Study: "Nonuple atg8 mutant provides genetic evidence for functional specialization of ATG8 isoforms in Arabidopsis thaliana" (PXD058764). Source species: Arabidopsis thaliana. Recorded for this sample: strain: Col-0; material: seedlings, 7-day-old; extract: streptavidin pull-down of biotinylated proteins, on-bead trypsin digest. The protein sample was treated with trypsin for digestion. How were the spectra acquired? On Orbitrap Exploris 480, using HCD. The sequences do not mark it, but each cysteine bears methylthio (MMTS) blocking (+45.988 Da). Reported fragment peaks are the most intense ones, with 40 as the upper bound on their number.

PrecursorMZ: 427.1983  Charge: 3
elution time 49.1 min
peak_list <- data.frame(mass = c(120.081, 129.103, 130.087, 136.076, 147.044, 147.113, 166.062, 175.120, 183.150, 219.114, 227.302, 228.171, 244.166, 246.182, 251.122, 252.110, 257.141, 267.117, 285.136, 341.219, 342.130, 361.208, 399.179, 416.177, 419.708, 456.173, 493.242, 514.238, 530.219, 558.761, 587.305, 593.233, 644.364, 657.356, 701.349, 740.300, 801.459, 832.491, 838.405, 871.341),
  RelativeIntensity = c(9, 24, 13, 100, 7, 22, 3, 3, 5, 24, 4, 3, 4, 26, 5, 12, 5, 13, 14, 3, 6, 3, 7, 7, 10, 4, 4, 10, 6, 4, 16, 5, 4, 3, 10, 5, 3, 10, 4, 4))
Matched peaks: 136.076 is immonium Y, 246.182 is y2, 129.103 is y1-H2O, 147.113 is y1, 587.305 is y5, 285.136 is internal-FH, 267.117 is a2, 130.087 is y1-NH3, 252.110 is internal-HN, 701.349 is y6, 419.708 is y7++, 120.081 is immonium F, 416.177 is internal-MFH, 399.179 is internal-FHN, 342.130 is internal-PED, 530.219 is internal-MFHN, 257.141 is internal-FH-CO, 456.173 is internal-NPED, 493.242 is y8++, 838.405 is y7, 558.761 is y9++, 361.208 is y3, 228.171 is y2-H2O
Candidate: YMFHNPEDVK
Reliability: secure, 99%
Alternatives: none close
Precursor neutral mass: 1278.573 Da; Order not shown by the fragments: P6-E7